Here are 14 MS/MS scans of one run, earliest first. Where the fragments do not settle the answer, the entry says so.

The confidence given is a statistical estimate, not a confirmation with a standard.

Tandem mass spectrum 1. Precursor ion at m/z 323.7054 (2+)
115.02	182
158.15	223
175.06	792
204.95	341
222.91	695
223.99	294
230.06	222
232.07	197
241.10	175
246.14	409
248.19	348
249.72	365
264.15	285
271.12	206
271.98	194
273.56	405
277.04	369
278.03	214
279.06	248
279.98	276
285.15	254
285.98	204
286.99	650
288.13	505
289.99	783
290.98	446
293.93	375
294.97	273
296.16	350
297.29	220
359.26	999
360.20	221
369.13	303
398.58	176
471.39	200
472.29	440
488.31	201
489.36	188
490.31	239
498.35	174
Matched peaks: nothing assigned
Peptide call: no confident match
Observed mass: 645.396 Da

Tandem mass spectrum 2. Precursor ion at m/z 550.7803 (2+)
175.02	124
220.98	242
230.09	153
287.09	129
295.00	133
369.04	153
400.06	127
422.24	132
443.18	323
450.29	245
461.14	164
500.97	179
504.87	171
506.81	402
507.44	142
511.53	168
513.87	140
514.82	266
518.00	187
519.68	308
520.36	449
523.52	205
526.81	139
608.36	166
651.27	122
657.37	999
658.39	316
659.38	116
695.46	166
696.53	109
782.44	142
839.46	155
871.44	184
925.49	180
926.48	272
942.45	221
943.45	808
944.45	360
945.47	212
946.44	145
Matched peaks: 926.48: b8 | 450.29: b2 | 695.46: b5 | 608.36: b4 | 839.46: b7 | 782.44: b6 | 422.24: a2 | 287.09: b1 | 175.02: y1 | 651.27: y7
Peptide call: [TMT6plex]-GYTGSSGSR
Certainty: probable, 85%
Other candidates: something else - unlikely, 15%
PTMs: a TMT 6/10/11-plex tag on the N-terminus
Theoretical neutral mass: 1099.5461 Da
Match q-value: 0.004
Observed mass: 1099.546 Da

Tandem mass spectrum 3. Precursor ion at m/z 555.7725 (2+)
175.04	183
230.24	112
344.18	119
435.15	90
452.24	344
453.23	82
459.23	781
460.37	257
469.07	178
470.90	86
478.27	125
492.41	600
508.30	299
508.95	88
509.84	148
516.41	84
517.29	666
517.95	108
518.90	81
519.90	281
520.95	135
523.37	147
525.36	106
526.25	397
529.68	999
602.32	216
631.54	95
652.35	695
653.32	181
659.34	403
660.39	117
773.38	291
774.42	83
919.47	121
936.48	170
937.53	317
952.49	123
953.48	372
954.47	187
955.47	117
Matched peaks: 459.23: b2 | 652.35: y5 | 659.34: b4 | 452.24: y3 | 773.38: b5 | 460.37: b2 M+1 | 175.04: y1 | 653.32: y5 M+1 | 936.48: b6 | 919.47: b6-17 | 344.18: b1 | 660.39: b4 M+1 | 435.15: y3-17 | 774.42: b5 M+1 | 453.23: y3 M+1
Peptide call: [TMT6plex]-NDAENYR
Certainty: likely, 70%
Other candidates: something else - unlikely, 30%
Observed mass: 1109.530 Da

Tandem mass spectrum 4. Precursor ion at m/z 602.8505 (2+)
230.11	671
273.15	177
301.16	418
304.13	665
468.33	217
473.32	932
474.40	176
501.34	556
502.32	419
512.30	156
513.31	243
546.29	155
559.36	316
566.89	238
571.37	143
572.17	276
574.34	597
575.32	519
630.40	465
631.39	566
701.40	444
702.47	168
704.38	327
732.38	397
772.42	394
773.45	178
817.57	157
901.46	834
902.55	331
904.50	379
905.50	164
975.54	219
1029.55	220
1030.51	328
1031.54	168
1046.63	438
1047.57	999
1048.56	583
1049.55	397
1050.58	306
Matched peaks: 473.32: y2 | 574.34: y3 or b4 | 631.39: y4 | 301.16: b1 | 732.38: b6 | 904.50: y7 | 273.15: a1 | 474.40: y2 M+1 | 905.50: y7 M+1 | 817.57: y6 | 546.29: a4
Peptide call: [TMT6plex]-ASGEGTPK[TMT6plex]
Certainty: likely, 80%
Other candidates: something else - unlikely, 20%
Observed mass: 1203.686 Da

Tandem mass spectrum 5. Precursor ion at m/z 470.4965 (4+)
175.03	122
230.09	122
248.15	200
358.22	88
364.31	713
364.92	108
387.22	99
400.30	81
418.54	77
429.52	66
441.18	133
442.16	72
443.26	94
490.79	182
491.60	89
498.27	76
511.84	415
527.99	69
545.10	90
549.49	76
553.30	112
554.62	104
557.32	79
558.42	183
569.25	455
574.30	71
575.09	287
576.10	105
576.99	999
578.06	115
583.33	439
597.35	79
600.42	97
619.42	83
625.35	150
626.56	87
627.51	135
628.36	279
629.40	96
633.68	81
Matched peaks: nothing assigned
Peptide call: unknown
Observed mass: 1877.957 Da

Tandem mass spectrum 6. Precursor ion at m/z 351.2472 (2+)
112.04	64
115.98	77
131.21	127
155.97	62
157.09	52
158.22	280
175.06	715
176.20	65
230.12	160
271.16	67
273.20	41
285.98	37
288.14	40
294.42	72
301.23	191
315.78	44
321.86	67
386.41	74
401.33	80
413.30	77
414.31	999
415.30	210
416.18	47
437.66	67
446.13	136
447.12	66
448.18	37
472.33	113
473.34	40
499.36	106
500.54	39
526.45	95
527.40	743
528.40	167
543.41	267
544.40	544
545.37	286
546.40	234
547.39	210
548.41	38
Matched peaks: nothing assigned
Peptide call: unidentified
Observed mass: 700.480 Da

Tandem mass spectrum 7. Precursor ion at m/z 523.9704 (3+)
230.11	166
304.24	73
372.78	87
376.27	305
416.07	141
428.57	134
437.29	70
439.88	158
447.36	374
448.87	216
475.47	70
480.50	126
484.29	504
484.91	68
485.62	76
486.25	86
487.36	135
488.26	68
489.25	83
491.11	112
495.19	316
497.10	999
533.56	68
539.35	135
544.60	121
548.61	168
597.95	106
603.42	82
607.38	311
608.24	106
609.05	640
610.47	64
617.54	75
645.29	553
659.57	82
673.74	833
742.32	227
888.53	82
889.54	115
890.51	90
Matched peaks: 484.29: b7^2 | 376.27: y1 | 448.87: b6^2 | 439.88: b6-18^2 | 487.36: y2-17 | 597.95: b9^2 | 486.25: y2-18 | 603.42: y3 | 475.47: b7-18^2
Peptide call: [TMT6plex]-DHLETAAVQK[TMT6plex]
Certainty: likely, 80%
Other candidates: something else - unlikely, 20%
Observed mass: 1568.889 Da

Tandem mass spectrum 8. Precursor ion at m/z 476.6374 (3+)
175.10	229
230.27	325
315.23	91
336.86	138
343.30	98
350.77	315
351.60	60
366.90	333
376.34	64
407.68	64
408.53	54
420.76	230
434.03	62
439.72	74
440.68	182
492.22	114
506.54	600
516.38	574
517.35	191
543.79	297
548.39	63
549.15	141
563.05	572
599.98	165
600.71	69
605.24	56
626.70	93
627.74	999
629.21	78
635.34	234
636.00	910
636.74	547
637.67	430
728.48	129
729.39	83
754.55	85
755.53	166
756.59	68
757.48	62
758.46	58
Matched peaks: 627.74: b7^2 | 506.54: b5^2 | 516.38: y4 | 563.05: b6^2 | 350.77: b2^2 | 543.79: y7^2 | 175.10: y1 | 517.35: y4 M+1 | 728.48: y6 | 343.30: b1 | 315.23: a1
Peptide call: [TMT6plex]-LK[TMT6plex]PDVIER
Certainty: probable, 85%
Other candidates: something else - unlikely, 15%
PTMs: a TMT 6/10/11-plex tag on the N-terminus and a TMT 6/10/11-plex tag on K2
Theoretical neutral mass: 1426.8913 Da
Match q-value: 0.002
Taxon: Pelagomonas calceolata
Observed mass: 1426.890 Da

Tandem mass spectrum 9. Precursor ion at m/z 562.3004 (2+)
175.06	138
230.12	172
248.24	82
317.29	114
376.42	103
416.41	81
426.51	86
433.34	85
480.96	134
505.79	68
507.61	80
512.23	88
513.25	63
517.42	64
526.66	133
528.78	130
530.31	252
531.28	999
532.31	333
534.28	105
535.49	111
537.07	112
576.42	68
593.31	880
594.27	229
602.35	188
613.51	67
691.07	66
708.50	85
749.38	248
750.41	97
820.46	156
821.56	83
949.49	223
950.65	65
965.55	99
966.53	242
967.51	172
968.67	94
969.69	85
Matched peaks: 531.28: b3 | 593.31: y5 | 532.31: b3 M+1 | 749.38: b5 | 594.27: y5 M+1 | 949.49: b7 | 602.35: b4 | 820.46: b6 | 175.06: y1 | 317.29: b1 | 750.41: b5 M+1 | 821.56: b6 M+1 | 416.41: b2 | 576.42: y5-17 | 950.65: b7 M+1
Peptide call: [TMT6plex]-SVDAFAER
Certainty: confident, 98%
PTMs: a TMT 6/10/11-plex tag on the N-terminus
Theoretical neutral mass: 1122.5872 Da
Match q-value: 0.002
Taxon: Pelagomonas calceolata
Observed mass: 1122.586 Da

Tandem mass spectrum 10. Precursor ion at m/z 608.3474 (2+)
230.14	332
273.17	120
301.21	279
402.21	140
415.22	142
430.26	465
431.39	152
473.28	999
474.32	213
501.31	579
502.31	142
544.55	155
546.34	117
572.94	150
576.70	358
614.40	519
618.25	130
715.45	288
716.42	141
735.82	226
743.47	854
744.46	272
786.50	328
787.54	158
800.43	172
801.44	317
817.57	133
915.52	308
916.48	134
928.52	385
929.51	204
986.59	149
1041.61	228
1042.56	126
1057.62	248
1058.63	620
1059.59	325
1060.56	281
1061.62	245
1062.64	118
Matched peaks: 473.28: y4 | 743.47: b5 | 501.31: b3 | 614.40: b4 | 430.26: b2 | 928.52: b7 | 786.50: y7 | 915.52: y8 | 715.45: y6 | 301.21: b1 | 744.46: b5 M+1 | 1041.61: b8 | 474.32: y4 M+1 | 929.51: b7 M+1 | 800.43: b6 | 787.54: y7 M+1 | 431.39: b2 M+1 | 502.31: b3 M+1 | 716.42: y6 M+1 | 402.21: a2 | 916.48: y8 M+1 | 1042.56: b8 M+1 | 273.17: a1
Peptide call: [TMT6plex]-AEALEGQLR
Certainty: confident, 99%
PTMs: a TMT 6/10/11-plex tag on the N-terminus
Theoretical neutral mass: 1214.6822 Da
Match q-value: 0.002
Observed mass: 1214.680 Da

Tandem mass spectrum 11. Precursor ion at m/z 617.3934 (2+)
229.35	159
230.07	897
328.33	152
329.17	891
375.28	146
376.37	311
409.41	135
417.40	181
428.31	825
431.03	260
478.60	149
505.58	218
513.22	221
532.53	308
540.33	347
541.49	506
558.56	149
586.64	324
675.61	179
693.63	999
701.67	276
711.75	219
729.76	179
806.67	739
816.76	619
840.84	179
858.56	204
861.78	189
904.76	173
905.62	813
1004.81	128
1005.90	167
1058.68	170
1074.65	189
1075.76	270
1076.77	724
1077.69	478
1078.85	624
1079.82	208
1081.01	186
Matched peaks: 693.63: y4 | 329.17: b1 | 428.31: b2 | 905.62: y6 | 806.67: y5 | 541.49: b3 | 376.37: y1 | 505.58: y2 | 858.56: b6 | 729.76: b5
Peptide call: [TMT6plex]-VVLSTEK[TMT6plex]
Certainty: likely, 75%
Other candidates: something else - unlikely, 25%
Observed mass: 1232.772 Da

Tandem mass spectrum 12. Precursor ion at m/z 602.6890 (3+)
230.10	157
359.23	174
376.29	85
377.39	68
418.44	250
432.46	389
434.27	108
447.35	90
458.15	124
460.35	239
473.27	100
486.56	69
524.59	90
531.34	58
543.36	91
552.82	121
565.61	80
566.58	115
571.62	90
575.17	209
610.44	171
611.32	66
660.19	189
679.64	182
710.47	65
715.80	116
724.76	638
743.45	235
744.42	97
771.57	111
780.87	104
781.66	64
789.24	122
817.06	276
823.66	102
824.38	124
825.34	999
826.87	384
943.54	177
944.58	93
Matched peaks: 724.76: b9^2 | 432.46: b3^2 | 575.17: b6^2 | 660.19: b8^2 | 943.54: y9 | 359.23: y3 | 610.44: b7^2 | 780.87: b10^2 | 944.58: y9 M+1 | 524.59: b5^2
Peptide call: [TMT6plex]-FK[TMT6plex]EPSTAVELAR
Certainty: likely, 80%
Other candidates: something else - unlikely, 20%
Observed mass: 1805.045 Da

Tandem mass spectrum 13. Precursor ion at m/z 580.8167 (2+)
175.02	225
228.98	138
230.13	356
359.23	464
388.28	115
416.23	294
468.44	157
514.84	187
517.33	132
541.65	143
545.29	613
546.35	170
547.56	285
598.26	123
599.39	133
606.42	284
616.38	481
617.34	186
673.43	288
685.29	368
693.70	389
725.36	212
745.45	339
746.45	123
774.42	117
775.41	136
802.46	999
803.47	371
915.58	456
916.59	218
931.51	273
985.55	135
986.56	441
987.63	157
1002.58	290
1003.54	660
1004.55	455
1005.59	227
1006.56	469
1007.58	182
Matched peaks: 802.46: b4 | 545.29: b2 | 616.38: y5 | 359.23: y3 | 915.58: b5 | 986.56: b6 | 803.47: b4 M+1 | 745.45: y6 | 416.23: b1 | 673.43: b3 | 175.02: y1 | 916.59: b5 M+1 | 617.34: y5 M+1 | 546.35: b2 M+1 | 987.63: b6 M+1 | 599.39: y5-17 | 517.33: a2 | 746.45: y6 M+1 | 774.42: a4 | 388.28: a1
Peptide call: [TMT6plex]-WEQELAR
Certainty: probable, 90%
PTMs: a TMT 6/10/11-plex tag on the N-terminus
Theoretical neutral mass: 1159.6189 Da
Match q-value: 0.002
Observed mass: 1159.619 Da

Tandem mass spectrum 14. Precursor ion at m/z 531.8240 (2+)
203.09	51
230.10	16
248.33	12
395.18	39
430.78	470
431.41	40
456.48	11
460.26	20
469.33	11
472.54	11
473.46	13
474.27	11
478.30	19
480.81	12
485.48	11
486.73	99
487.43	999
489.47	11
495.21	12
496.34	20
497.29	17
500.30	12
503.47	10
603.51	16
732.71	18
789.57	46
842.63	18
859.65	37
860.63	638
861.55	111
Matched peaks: 860.63: b6 | 861.55: b6 M+1 | 203.09: y2 | 789.57: b5 | 460.26: y5
Peptide call: [TMT6plex]-IIFEGALA
Certainty: probable, 85%
Other candidates: something else - unlikely, 15%
PTMs: a TMT 6/10/11-plex tag on the N-terminus
Theoretical neutral mass: 1061.6324 Da
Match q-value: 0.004
Observed mass: 1061.633 Da

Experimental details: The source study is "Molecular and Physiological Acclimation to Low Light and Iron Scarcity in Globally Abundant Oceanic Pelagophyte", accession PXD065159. Organism(s): Pelagomonas calceolata. Recorded for this sample: strain: CCMP1756; material: cells; medium: Aquil synthetic seawater; mixed conditions: iron replete, deplete and resupply at high and low light, day and night, plus pooled reference; fraction: 4. Enzymatic digestion was performed using trypsin. Acquisition details: instrument LTQ Orbitrap Velos, fragmentation CID. Fragments were measured at unit resolution, so match them within 0.5 m/z.